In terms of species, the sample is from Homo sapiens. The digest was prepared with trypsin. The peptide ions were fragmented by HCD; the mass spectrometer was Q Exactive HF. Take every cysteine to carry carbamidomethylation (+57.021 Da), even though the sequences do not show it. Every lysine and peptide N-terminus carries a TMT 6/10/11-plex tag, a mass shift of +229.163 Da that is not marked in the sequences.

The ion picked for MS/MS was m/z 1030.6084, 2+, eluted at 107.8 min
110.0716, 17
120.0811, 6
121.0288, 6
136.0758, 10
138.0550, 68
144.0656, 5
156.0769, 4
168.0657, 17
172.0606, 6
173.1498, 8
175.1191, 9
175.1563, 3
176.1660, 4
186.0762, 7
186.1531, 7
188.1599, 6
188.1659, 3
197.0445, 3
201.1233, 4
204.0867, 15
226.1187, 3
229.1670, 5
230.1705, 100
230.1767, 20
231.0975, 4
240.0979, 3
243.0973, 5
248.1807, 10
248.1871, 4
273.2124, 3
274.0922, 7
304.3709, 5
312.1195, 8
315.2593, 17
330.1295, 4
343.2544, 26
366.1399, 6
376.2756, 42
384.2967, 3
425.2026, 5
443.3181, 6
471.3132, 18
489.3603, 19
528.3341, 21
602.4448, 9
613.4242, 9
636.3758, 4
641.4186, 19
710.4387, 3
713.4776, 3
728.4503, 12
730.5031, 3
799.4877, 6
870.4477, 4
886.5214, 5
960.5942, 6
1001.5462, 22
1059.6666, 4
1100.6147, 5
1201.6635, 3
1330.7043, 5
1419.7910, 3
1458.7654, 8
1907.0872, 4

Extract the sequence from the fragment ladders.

The precursor at m/z 1030.6084, charge 2+, has a neutral mass of 2059.202 Da.

Beginning at water plus a proton (19.018), read the y ions from the C-terminus:
y1 376.2756: +357.2578 = K(+229.16)
y2 489.3603: +113.0847 = L/I
y3 602.4448: +113.0845 = L/I
y4 730.5031: +128.0583 = Q
y6 960.5942: +230.0911 = tentatively E + T, or M + V, order unknown
y7 1059.6666: +99.0724 = V
y(n) 1419.7910: +360.1244 = unidentified residues
Remainder from the last y ion to MH+: 640.42 = unidentified residues

b fragments, read from the N-terminus, starting with one proton (1.007):
b1 343.2544: +342.2471 = L/I with the terminal +229.16
b2 471.3132: +128.0588 = Q
b3 528.3341: +57.0209 = G
b4 641.4186: +113.0845 = L/I
b5 728.4503: +87.0317 = S
b6 799.4877: +71.0374 = A
b7 886.5214: +87.0337 = S
b8 1001.5462: +115.0248 = D
b9 1100.6147: +99.0685 = V
b10 1201.6635: +101.0488 = T
b11 1330.7043: +129.0408 = E
b12 1458.7654: +128.0611 = Q
MH+ minus water minus the last b ion: 583.43 = unidentified residues

Match = LQGLSASDVTEQIIK, mass (calc.) = 2059.193 Da. These steps cannot tell L from I.

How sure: very high
Annotation:
  230.1705 whole tag
  315.2593 a1
  343.2544 b1
  376.2756 y1
  443.3181 a2
  471.3132 b2
  489.3603 y2
  528.3341 b3
  602.4448 y3
  613.4242 a4
  641.4186 b4
  710.4387 b5-H2O
  713.4776 y4-NH3
  728.4503 b5
  730.5031 y4
  799.4877 b6
  886.5214 b7
  960.5942 y6
  1001.5462 b8
  1059.6666 y7
  1100.6147 b9
  1201.6635 b10
  1330.7043 b11
  1419.7910 y11
  1458.7654 b12